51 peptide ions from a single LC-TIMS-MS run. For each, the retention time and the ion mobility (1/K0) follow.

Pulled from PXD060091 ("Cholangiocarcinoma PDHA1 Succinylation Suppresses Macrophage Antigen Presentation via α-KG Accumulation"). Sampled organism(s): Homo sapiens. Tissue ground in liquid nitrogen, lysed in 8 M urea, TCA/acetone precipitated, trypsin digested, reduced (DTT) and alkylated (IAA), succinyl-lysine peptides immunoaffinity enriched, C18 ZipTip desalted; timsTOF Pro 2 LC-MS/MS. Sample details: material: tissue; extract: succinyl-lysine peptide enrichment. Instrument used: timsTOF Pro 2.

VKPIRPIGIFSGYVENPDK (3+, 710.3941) RT 38.7 min; 1/K0 = 0.911
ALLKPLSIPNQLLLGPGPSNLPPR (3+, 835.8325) RT 54.3 min; 1/K0 = 0.946
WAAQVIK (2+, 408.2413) RT 22.5 min; 1/K0 = 0.762
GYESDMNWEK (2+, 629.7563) RT 23.6 min; 1/K0 = 0.922
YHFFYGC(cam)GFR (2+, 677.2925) RT 35.0 min; 1/K0 = 0.961
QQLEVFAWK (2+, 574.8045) RT 44.0 min; 1/K0 = 0.898
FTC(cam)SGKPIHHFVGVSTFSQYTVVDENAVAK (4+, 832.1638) RT 36.2 min; 1/K0 = 0.926
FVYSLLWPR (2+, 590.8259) RT 54.0 min; 1/K0 = 0.956
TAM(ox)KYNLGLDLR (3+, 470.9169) RT 30.8 min; 1/K0 = 0.822
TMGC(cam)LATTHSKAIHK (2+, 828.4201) RT 7.6 min; 1/K0 = 1.120
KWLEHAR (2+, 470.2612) RT 15.2 min; 1/K0 = 0.721
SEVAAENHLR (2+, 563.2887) RT 7.9 min; 1/K0 = 0.902
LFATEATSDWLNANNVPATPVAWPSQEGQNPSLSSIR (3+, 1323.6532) RT 56.9 min; 1/K0 = 1.173
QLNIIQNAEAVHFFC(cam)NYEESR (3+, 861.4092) RT 51.3 min; 1/K0 = 1.015
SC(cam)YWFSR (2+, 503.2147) RT 31.8 min; 1/K0 = 0.837
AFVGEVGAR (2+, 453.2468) RT 18.8 min; 1/K0 = 0.806
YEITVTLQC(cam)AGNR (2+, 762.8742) RT 34.9 min; 1/K0 = 1.022
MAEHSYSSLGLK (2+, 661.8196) RT 19.0 min; 1/K0 = 0.985
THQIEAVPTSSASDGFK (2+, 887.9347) RT 20.7 min; 1/K0 = 1.124
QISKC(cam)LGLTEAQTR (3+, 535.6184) RT 19.1 min; 1/K0 = 0.818
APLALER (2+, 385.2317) RT 18.8 min; 1/K0 = 0.787
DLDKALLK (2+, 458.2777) RT 22.0 min; 1/K0 = 0.828
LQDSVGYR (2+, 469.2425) RT 12.6 min; 1/K0 = 0.810
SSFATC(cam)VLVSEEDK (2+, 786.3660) RT 35.2 min; 1/K0 = 1.048
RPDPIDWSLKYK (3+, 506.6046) RT 30.4 min; 1/K0 = 0.835
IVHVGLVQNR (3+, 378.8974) RT 18.4 min; 1/K0 = 0.738
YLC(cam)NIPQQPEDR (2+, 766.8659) RT 23.0 min; 1/K0 = 1.015
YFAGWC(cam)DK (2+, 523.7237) RT 27.3 min; 1/K0 = 0.860
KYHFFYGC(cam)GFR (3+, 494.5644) RT 27.6 min; 1/K0 = 0.820
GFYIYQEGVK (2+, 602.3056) RT 33.7 min; 1/K0 = 0.931
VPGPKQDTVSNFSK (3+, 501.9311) RT 14.5 min; 1/K0 = 0.801
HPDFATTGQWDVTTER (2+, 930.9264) RT 30.2 min; 1/K0 = 1.151
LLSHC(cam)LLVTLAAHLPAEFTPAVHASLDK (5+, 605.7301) RT 55.3 min; 1/K0 = 0.947
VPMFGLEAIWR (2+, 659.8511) RT 57.9 min; 1/K0 = 0.978
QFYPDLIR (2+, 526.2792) RT 40.0 min; 1/K0 = 0.912
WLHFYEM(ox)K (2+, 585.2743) RT 29.4 min; 1/K0 = 0.917
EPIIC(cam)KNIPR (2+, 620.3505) RT 19.4 min; 1/K0 = 0.971
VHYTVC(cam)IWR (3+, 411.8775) RT 31.1 min; 1/K0 = 0.755
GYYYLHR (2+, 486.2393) RT 16.1 min; 1/K0 = 0.849
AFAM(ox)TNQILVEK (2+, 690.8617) RT 30.1 min; 1/K0 = 1.003
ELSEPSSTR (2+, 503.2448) RT 8.2 min; 1/K0 = 0.838
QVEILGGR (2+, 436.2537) RT 19.0 min; 1/K0 = 0.799
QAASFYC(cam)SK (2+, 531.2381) RT 13.5 min; 1/K0 = 0.846
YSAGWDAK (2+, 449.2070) RT 14.6 min; 1/K0 = 0.805
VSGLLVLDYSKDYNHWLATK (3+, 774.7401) RT 49.9 min; 1/K0 = 1.035
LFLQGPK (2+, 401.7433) RT 26.7 min; 1/K0 = 0.771
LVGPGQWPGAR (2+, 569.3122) RT 30.3 min; 1/K0 = 0.866
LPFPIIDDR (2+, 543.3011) RT 48.5 min; 1/K0 = 0.886
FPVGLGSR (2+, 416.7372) RT 27.6 min; 1/K0 = 0.794
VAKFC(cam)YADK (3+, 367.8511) RT 11.6 min; 1/K0 = 0.752
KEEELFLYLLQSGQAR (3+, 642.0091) RT 52.9 min; 1/K0 = 0.866